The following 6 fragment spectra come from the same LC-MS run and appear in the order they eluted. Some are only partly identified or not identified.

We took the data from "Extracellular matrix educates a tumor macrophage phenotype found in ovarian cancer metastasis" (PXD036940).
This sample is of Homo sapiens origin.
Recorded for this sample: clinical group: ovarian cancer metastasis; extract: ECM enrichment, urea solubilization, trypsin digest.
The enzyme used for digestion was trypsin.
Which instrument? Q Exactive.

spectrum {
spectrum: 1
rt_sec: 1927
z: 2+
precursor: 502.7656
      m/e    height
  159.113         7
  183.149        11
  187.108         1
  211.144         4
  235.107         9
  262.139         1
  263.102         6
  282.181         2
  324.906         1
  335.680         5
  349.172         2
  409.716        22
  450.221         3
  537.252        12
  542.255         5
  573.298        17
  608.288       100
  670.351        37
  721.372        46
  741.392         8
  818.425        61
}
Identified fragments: 159.113 -> a2, 183.149 -> int PI-CO, 187.108 -> b2, 211.144 -> int PI, 262.139 -> y2, 282.181 -> int PIA, 349.172 -> y3, 409.716 -> y8^2+, 450.221 -> y4, 537.252 -> y5, 608.288 -> y6, 721.372 -> y7, 818.425 -> y8
Sequence: SVPIASTSDK
Confidence: 99%
Other contenders: none in contention
Monoisotopic mass: 1003.5186 Da | Share of listed intensity explained: 76% | Taxon: Homo sapiens | Order not fixed by the main ion series: S1-V2, D9-K10

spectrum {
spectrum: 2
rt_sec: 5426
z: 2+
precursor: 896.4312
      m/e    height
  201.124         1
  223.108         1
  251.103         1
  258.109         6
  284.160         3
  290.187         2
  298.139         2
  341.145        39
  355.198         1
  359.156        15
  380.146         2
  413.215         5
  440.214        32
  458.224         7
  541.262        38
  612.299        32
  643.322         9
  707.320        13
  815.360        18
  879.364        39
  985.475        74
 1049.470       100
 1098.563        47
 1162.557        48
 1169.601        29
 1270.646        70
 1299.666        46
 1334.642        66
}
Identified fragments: 201.124 -> int VT, 258.109 -> b2, 341.145 -> b3-H2O, 359.156 -> b3, 413.215 -> y3, 440.214 -> b4-H2O, 458.224 -> b4, 541.262 -> b5-H2O, 612.299 -> b6-H2O, 643.322 -> y5-CH4SO, 707.320 -> y5, 879.364 -> y7, 985.475 -> y9-CH4SO, 1049.470 -> y9, 1098.563 -> y10-CH4SO, 1162.557 -> y10, 1169.601 -> y11-CH4SO, 1270.646 -> y12-CH4SO, 1334.642 -> y12
Sequence: [Carbamyl]-DVTVTAIGIGDM[Oxidation]FHEK
Confidence: 80%
Other contenders: none in contention

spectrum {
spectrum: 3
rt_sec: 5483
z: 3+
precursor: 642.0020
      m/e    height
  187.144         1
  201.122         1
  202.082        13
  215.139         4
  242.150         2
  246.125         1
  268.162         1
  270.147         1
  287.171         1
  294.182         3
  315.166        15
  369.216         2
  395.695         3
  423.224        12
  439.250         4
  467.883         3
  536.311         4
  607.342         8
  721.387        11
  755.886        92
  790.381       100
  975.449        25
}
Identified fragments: 202.082 -> b2, 287.171 -> a3, 294.182 -> int VPP, 315.166 -> b3, 395.695 -> y6^2+, 423.224 -> int PPVE, 536.311 -> int PPVEL, 607.342 -> int PPVELA, 755.886 -> y13^2+, 790.381 -> y6
Sequence: SNLVPPVELANPENQFR
Confidence: 90%
Other contenders: none in contention
Monoisotopic mass: 1922.9850 Da | Share of listed intensity explained: 81% | Taxon: Homo sapiens | Order not fixed by the main ion series: S1-N2, P5-N11, P12-R17

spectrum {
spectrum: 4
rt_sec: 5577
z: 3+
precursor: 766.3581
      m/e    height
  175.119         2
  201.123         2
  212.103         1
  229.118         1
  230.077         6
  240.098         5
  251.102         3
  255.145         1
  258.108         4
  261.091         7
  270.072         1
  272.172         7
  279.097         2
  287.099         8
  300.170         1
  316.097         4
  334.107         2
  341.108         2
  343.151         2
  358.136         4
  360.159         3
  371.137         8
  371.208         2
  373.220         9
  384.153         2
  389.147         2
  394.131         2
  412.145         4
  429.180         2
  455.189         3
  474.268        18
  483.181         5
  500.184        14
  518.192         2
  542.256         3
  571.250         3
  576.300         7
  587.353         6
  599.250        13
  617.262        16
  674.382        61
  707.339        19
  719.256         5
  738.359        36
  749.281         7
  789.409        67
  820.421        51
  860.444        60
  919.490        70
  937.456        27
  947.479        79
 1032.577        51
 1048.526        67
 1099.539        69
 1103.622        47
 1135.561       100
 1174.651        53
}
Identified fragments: 175.119 -> y1, 201.123 -> int SL, 229.118 -> int EV, 240.098 -> b2-H2O, 255.145 -> y2-NH3, 258.108 -> b2, 261.091 -> int ME, 272.172 -> y2, 316.097 -> int N[Deamidated]MS-H2O, 334.107 -> int N[Deamidated]MS, 360.159 -> int MEV, 371.137 -> b3-H2O, 373.220 -> y3, 389.147 -> b3, 474.268 -> y4, 500.184 -> b4-H2O, 518.192 -> b4, 587.353 -> y5, 599.250 -> b5-H2O, 617.262 -> b5, 674.382 -> y6, 789.409 -> y7, 860.444 -> y8, 947.479 -> y9, 1048.526 -> y10, 1135.561 -> y11
Sequence: EQMEVVN[Deamidated]MSLSTSADSLTTPR
Confidence: 90%
Other contenders: none in contention
Monoisotopic mass: 2296.0563 Da | Share of listed intensity explained: 53% | Taxon: Homo sapiens | Order not fixed by the main ion series: E1-Q2, V6-L10

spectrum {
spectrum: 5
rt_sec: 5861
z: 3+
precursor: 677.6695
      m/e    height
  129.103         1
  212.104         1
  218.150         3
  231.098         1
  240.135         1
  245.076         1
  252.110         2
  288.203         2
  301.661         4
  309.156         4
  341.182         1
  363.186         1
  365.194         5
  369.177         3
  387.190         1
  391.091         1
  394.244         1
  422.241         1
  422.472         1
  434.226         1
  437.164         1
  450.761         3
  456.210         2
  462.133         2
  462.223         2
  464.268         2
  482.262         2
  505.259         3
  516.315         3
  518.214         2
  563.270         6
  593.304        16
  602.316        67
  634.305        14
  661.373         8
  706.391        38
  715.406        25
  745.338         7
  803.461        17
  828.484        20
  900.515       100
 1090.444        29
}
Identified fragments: 129.103 -> y1-H2O, 240.135 -> int PAA, 301.661 -> y6^2+, 363.186 -> y3, 369.177 -> b4-H2O, 387.190 -> b4, 391.091 -> int DC[Carbamidomethyl]D, 434.226 -> y4, 456.210 -> int PAASE, 462.133 -> int ADC[Carbamidomethyl]D, 482.262 -> b5-H2O, 505.259 -> y5, 602.316 -> y6, 715.406 -> y7, 828.484 -> y8, 1090.444 -> b10
Sequence: EGSILEADC[Carbamidomethyl]DILIPAASEK
Confidence: 90%
Other contenders: none in contention
Monoisotopic mass: 2029.9878 Da | Share of listed intensity explained: 40% | Taxon: Homo sapiens | Order not fixed by the main ion series: E1-I4, L5-D10, S17-K19

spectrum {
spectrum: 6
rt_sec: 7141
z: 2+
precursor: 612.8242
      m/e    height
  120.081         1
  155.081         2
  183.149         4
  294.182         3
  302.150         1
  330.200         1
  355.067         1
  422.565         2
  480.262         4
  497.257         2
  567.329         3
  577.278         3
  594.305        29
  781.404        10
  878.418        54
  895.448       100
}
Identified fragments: 120.081 -> imm F, 155.081 -> b2, 294.182 -> int PPV, 302.150 -> b3, 330.200 -> y3, 480.262 -> int PPVW, 594.305 -> int PPVWN, 781.404 -> b7, 878.418 -> b8-NH3, 895.448 -> b8
Sequence: GPFPPVWNPIT
Confidence: 75%
Other contenders: none in contention